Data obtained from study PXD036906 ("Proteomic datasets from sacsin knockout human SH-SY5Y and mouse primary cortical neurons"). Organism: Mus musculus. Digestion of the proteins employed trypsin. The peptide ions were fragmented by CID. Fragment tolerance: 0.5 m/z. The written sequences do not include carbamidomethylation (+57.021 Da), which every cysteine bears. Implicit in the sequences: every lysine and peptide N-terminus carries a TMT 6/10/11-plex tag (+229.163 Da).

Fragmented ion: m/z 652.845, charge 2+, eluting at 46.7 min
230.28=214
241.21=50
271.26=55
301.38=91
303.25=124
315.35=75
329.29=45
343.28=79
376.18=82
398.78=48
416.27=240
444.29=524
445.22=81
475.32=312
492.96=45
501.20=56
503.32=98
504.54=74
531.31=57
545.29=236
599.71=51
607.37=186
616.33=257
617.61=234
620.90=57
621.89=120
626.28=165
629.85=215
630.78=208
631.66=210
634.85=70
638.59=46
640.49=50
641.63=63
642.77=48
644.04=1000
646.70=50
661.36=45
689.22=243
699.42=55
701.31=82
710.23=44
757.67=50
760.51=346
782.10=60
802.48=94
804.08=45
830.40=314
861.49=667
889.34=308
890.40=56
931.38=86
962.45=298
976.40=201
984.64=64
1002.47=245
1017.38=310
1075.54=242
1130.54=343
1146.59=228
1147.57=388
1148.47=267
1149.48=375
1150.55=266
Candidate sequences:
1) LCQEEQLR, 99%
PTMs: only the fixed ones; Intensity explained: 34%; Bond coverage: 6 of 7; Source protein: PH and SEC7 domain-containing protein 2 (Psd2, Q6P1I6); Measured neutral mass: 1303.675 Da
Explained peaks: 416.27 [y3], 545.29 [y4], 802.48 [y6], 962.45 [y7], 343.28 [b1], 503.32 [b2], 760.51 [b4], 889.34 [b5], 1017.38 [b6], 1130.54 [b7], 271.26 [y2-NH3], 315.35 [a1], 475.32 [a2], 644.04 [precursor-H2O++], 890.40 [b5 M+1]